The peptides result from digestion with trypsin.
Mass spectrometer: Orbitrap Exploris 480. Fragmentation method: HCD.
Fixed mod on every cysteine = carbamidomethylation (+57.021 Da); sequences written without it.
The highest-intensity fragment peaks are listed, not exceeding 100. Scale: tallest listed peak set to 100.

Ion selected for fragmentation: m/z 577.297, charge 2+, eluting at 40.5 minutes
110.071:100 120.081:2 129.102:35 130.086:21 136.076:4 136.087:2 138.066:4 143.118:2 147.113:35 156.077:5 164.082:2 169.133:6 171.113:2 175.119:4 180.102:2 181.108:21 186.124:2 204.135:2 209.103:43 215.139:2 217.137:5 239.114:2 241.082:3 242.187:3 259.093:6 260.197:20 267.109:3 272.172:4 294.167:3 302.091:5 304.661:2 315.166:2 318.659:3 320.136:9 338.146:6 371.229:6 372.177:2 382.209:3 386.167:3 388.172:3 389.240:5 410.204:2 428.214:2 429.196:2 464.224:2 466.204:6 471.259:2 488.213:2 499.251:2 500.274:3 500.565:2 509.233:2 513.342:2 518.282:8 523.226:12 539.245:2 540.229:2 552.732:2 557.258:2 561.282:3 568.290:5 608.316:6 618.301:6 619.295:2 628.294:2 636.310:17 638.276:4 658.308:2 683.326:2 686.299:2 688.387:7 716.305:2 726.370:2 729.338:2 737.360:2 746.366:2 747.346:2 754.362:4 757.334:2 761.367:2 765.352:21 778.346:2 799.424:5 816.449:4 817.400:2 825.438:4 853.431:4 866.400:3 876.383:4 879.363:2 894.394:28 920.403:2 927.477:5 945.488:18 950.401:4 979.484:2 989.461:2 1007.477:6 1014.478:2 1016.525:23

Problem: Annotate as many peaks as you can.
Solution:
y1 +K 147.113
y2 +L 260.197
y3 +E 389.240
y4 +E 518.282
y6 +GI 688.387
y7 +Q 816.449
y8 +E 945.488
y9 +A 1016.525
b2 +HA 209.103
b3 +E 338.146
b4 +Q 466.204
b5 +G 523.226
b6 +I 636.310
b6 2+ 318.659
b7 +E 765.352
b8 +E 894.394
b9 +L 1007.477
y1-H2O 129.102
y1-NH3 130.086
y2-H2O 242.187
y3-H2O 371.229
y4-H2O 500.274
y7-NH3 799.424
y8-H2O 927.477
b3-H2O 320.136
b6-H2O 618.301
b7-H2O 747.346
b8-H2O 876.383
b9-H2O 989.461
a2 181.108
a6 608.316
a7 737.360
a8 866.400
a9 979.484
p-H2O 2+ 568.290
GI-CO internal 143.118
GI internal 171.113
EE-H2O internal 241.082
EE internal 259.093
IEE internal 372.177
AEQG internal 386.167
EQGI internal 428.214
GIEE internal 429.196
immonium H 110.071

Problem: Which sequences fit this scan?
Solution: HAEQGIEELK
Chance of being right: 99%

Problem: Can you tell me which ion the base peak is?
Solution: The identity of the m/z 110.071 peak is immonium H: the immonium ion of histidine.